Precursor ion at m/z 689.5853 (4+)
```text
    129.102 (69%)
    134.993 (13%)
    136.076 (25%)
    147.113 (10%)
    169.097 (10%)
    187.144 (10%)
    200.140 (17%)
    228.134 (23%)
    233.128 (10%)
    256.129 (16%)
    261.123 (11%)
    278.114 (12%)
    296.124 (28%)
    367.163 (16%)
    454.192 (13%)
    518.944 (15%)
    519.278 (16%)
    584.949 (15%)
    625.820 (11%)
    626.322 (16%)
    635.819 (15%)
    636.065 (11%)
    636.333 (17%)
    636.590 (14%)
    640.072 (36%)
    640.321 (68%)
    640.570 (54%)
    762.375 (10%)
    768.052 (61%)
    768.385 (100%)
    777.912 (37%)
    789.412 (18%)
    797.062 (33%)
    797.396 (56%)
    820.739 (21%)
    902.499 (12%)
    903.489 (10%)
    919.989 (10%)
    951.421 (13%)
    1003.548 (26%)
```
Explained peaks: 147.113 -> y1+ +K, 789.412 -> y6+, 902.499 -> y7+ +I, 1003.548 -> y8+ +T, 777.912 -> y12++, 518.944 -> y12+++, 768.052 -> y18+++, 797.062 -> y19+++ +S, 820.739 -> y20+++ +A, 640.072 -> y21++++ +P, 296.124 -> b3+ +(-17.03)-QSP, 367.163 -> b4+ +A, 454.192 -> b5+ +S, 951.421 -> b9+, 129.102 -> y1-H2O+, 278.114 -> b3-H2O+, 256.129 -> internal-SPA, 136.076 -> imm(Y), 519.278 -> y12+++ 13C, 640.321 -> y21++++ 13C, 640.570 -> y21++++ 13C2, 768.385 -> y18+++ 13C, 797.396 -> y19+++ 13C
Putative IDs: {"(-17.03)-QSPASPERDYSPYYKTIEELRDK": 0.90}
PTMs: cyclisation to pyroglutamate on the N-terminus | Molecular formula: C122H183N31O42 | Mass error: -0.6 ppm | Bond coverage: 10 of 22 | From protein: Keratin, type I cytoskeletal 13 (KRT13, P13646) | Observed mass: 2754.312 Da | Residues the ladder does not order: Q1-S2, P6-D9, Y10-S11, P12-K15, E18-D22

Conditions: The sample originates from Homo sapiens. Deep proteome mapping of normal healthy human ureter tissue. Whole-tissue protein extract was prefractionated by OFFGel isoelectric focusing into 12 fractions, each digested and analysed separately, and the resulting proteome was compared qualitatively with urine, urinary exosome, kidney, bladder and prostate databases. Sample details: run type: fraction series; material: ureter tissue; clinical group: healthy; extract: whole tissue protein extract, OFFGel isoelectric focusing prefractionation, tryptic digest; method: Q Exactive, 120 min reversed-phase gradient, DDA; fraction: OFFGel fraction 2. The peptides come from proteins digested with trypsin. Dissociation method: HCD.